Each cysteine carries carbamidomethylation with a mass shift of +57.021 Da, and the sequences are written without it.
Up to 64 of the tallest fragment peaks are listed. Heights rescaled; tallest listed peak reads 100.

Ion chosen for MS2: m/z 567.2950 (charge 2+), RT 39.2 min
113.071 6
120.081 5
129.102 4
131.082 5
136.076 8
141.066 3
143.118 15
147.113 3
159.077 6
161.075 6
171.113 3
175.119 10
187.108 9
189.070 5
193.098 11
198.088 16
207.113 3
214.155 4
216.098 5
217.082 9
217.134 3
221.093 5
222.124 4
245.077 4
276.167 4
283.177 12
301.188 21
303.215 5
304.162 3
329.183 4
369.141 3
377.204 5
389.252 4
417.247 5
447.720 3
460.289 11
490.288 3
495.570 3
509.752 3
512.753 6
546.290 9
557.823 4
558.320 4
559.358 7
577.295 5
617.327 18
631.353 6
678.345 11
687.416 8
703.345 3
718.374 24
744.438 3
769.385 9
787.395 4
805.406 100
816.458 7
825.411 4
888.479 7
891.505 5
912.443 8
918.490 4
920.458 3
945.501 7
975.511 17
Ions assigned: 131.082: a(2), 141.066: b(2)-H2O, 143.118: int GI-CO, 159.077: b(2), 171.113: int GI, 175.119: y(1), 198.088: b(3)-H2O, 216.098: b(3), 301.188: a(4), 304.162: y(2), 329.183: b(4), 417.247: y(3), 546.290: y(4), 617.327: y(5), 718.374: y(6), 787.395: y(7)-H2O, 805.406: y(7), 918.490: y(8), 975.511: y(9)
Assignment: GTGISTAELER, probability 0.99
Modified residues: none
Molecular formula: C46H80N14O19
Monoisotopic mass: 1132.5724 Da
Precursor mass error: +2.7 ppm
Intensity explained: 52%
Backbone bonds with an ion: 9 of 10
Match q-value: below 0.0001
Stretches of unproven order: G1-T2
Probably co-isolated: GMEEQVAITR [z=2] - 189.070: b(2), 276.167: y(2), 389.252: y(3), 460.289: y(4), 559.358: y(5), 687.416: y(6), 816.458: y(7), 945.501: y(8)

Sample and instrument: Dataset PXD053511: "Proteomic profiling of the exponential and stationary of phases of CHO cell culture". Sample from Cricetulus griseus. The sample: strain: CHO-K1GS (non-antibody producing); material: cell pellet; medium: CD FortiCHO with 4 mM L-glutamine; treatment: cycloheximide before harvest; dose: 100 µg/ml for 5 min; time: 96 h (exponential phase). Peptides were produced with trypsin as the protease. MS/MS on Orbitrap Eclipse, fragmentation by HCD.